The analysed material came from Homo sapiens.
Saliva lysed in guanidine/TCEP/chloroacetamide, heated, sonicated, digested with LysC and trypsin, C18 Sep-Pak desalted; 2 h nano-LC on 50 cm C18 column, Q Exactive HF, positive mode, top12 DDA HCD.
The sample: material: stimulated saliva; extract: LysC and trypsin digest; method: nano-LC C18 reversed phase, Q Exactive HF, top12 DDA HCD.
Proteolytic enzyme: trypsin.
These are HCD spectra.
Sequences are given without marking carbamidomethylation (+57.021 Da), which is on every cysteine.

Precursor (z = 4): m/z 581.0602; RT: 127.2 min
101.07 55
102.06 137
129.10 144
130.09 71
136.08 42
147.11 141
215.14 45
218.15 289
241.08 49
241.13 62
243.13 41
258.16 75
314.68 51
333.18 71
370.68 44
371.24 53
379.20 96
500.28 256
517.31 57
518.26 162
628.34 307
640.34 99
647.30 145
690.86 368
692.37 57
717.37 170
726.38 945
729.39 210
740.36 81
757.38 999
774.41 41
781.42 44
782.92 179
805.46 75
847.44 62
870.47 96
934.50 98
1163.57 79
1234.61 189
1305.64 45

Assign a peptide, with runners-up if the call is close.
TRLEQEIATYRSLLEGQDAK
Assignment confidence: high
Alternatives: none in contention

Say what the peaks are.
101.07 [imm. Q], 102.06 [imm. E], 129.10 [y1-H2O], 130.09 [y1-NH3], 136.08 [imm. Y], 147.11 [y1], 215.14 [int LE-CO], 218.15 [y2], 241.13 [b2-NH3], 243.13 [int LE], 258.16 [b2], 314.68 [b5^2], 333.18 [y3], 370.68 [b6-NH3^2], 371.24 [b3], 379.20 [b6^2], 500.28 [b4], 518.26 [y5], 628.34 [b5], 640.34 [y11^2], 647.30 [y6], 690.86 [y12^2], 717.37 [y13-H2O^2], 726.38 [y13^2], 729.39 [a6], 740.36 [b6-NH3], 757.38 [b6], 774.41 [y14-NH3^2], 781.42 [b13^2], 782.92 [y14^2], 847.44 [y15^2], 870.47 [b7]

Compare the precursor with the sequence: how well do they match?
Computed m/z 581.0578, giving +4.0 ppm error.

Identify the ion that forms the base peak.
The ion b6 gives the peak at m/z 757.38; it corresponds to the first 6 residues (TRLEQE), charge 1+.